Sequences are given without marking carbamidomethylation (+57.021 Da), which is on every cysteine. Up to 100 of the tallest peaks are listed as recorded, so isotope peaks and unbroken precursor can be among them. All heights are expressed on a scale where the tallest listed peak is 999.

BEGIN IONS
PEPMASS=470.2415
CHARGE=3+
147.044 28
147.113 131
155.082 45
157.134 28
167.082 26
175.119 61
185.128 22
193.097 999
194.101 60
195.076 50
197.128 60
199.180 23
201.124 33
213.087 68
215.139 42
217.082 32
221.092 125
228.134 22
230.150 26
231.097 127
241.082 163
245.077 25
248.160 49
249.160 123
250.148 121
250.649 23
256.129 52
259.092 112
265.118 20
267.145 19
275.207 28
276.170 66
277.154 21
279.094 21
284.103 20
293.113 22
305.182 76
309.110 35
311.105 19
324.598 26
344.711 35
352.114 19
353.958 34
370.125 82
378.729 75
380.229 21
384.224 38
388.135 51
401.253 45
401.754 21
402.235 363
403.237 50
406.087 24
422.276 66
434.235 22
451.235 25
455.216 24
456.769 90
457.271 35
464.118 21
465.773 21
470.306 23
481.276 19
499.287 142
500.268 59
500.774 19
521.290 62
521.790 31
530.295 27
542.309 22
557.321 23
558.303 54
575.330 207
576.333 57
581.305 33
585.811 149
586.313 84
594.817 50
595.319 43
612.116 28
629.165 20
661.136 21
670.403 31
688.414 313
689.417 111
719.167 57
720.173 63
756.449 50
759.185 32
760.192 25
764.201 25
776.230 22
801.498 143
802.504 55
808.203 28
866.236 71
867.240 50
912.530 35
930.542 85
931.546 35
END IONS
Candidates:
1. GYEEEIIH[Oxidation]FKK (90%)
Elemental formula: C65H97N15O20
Calculated mass: 1407.7034 Da
Error: -0.5 ppm
Cleavages seen: 10 of 10
Protein: DNA repair protein RAD50 (RAD50, Q92878)
Taxon: Homo sapiens
Measured neutral mass: 1407.703 Da
Order taken from the database: none
Fragment ions: 147.113 -> y1+ | 275.207 -> y2+ | 422.276 -> y3+ | 575.330 -> y4+ | 688.414 -> y5+ | 344.711 -> y5++ | 801.498 -> y6+ | 401.253 -> y6++ | 930.542 -> y7+ | 465.773 -> y7++ | 530.295 -> y8++ | 594.817 -> y9++ | 451.235 -> y10+++ | 221.092 -> b2+ | 557.321 -> y4-H2O+ | 558.303 -> y4-NH3+ | 912.530 -> y7-H2O+ | 456.769 -> y7-H2O++ | 521.290 -> y8-H2O++ | 585.811 -> y9-H2O++ | 193.097 -> a2+ | 231.097 -> internal EE-CO | 241.082 -> internal EE-H2O | 259.092 -> internal EE | 265.118 -> internal YE-CO | 267.145 -> internal IH[Oxidation] | 276.170 -> internal FK | 293.113 -> internal YE | 370.125 -> internal EEE-H2O | 380.229 -> internal IIH[Oxidation] | 388.135 -> internal EEE | 542.309 -> internal IH[Oxidation]FK | 194.101 -> a2+ 13C | 401.754 -> y6++ 13C | 457.271 -> y7-H2O++ 13C | 521.790 -> y8-H2O++ 13C | 576.333 -> y4+ 13C | 586.313 -> y9-H2O++ 13C | 595.319 -> y9++ 13C | 689.417 -> y5+ 13C | 802.504 -> y6+ 13C | 931.546 -> y7+ 13C

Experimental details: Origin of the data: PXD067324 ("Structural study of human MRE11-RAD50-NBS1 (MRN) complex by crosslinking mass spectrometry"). Taxonomy: Homo sapiens. Enzyme used for proteolysis: trypsin. Mass spectrometer used: Orbitrap Exploris 480. Peaks come from MaxQuant's processed lists, in which most multiply charged fragments are given as 1+.